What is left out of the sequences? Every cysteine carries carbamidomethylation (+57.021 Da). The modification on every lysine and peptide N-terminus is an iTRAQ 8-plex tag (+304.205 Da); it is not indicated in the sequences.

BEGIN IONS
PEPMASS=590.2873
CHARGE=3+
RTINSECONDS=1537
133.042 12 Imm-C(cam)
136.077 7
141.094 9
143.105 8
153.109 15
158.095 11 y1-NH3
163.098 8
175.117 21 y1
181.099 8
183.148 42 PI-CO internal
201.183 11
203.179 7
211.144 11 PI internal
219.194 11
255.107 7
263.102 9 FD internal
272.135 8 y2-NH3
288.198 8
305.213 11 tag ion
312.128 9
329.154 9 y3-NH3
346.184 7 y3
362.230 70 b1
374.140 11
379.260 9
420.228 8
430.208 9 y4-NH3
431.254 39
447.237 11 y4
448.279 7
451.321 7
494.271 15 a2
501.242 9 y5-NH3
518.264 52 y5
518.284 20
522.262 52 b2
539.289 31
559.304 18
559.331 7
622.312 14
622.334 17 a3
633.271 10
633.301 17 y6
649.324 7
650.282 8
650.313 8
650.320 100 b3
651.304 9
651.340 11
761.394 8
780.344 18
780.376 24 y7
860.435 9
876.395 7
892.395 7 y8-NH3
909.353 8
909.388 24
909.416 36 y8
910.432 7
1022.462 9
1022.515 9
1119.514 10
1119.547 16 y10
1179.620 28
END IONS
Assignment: GCQPIEFDATGNR (99%)
PTMs: only the fixed ones
Chemical formula: C67[13C]7H117N22[15N]O25S
Calculated monoisotopic mass: 1767.8517 Da
Error: -6.6 ppm
Bonds covered: 10 of 12
Source protein: Integrin subunit alpha V (ITGAV, A0ABI7YCS4)
Order not fixed by the main ion series: P4-I5, G11-N12

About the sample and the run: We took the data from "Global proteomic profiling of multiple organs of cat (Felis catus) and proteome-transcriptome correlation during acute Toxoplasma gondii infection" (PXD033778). The material is from Felis catus. Sample details: time: 7 days post-infection. Proteins were cut into peptides with trypsin. The spectra were recorded on TripleTOF 5600.